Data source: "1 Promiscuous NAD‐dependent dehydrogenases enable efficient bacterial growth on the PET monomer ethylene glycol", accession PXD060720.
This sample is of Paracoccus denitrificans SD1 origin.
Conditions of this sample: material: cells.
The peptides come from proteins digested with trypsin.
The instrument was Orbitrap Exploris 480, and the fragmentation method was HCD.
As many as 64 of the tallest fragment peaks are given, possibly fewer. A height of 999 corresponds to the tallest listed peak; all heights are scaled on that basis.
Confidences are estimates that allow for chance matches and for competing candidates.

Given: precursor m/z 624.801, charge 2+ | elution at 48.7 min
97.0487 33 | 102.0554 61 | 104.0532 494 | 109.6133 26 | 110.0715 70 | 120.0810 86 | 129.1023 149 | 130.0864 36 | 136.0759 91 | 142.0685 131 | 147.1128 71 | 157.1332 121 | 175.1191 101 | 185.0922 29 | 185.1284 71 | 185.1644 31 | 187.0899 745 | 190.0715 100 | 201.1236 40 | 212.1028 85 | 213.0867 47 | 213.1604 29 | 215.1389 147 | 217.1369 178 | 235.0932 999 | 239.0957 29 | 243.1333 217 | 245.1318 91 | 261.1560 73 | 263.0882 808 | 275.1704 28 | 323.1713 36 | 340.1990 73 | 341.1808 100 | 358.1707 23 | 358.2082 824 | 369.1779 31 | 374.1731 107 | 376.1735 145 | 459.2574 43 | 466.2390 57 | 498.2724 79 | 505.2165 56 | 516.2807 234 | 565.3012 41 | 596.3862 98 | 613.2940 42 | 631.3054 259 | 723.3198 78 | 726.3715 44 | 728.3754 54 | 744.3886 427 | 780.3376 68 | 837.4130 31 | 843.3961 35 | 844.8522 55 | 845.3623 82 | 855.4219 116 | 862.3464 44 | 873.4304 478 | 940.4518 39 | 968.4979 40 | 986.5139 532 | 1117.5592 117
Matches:
1. MMIELDGTPNK [99%]
Elemental formula: C52H89N13O18S2
Monoisotopic mass: 1247.5890 Da
Explained intensity: 73%
Cleavages seen: 10 of 10
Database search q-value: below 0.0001
Taxon: Paracoccus denitrificans
Measured neutral mass: 1247.587 Da
Order not fixed by the main ion series: none
What each peak is:
102.0554	Imm-E
104.0532	Imm-M
129.1023	y1-H2O
130.0864	y1-NH3
147.1128	y1
212.1028	int. PN
215.1389	int. IE-CO
217.1369	int. MI-CO
235.0932	a2
243.1333	int. IE
245.1318	int. MI
261.1560	y2
263.0882	b2
340.1990	y3-H2O
341.1808	y3-NH3
358.2082	y3
374.1731	int. MIE
376.1735	b3
459.2574	y4
498.2724	y5-H2O
505.2165	b4
516.2807	y5
613.2940	y6-H2O
631.3054	y6
726.3715	y7-H2O
744.3886	y7
855.4219	y8-H2O
873.4304	y8
968.4979	y9-H2O
986.5139	y9
1117.5592	y10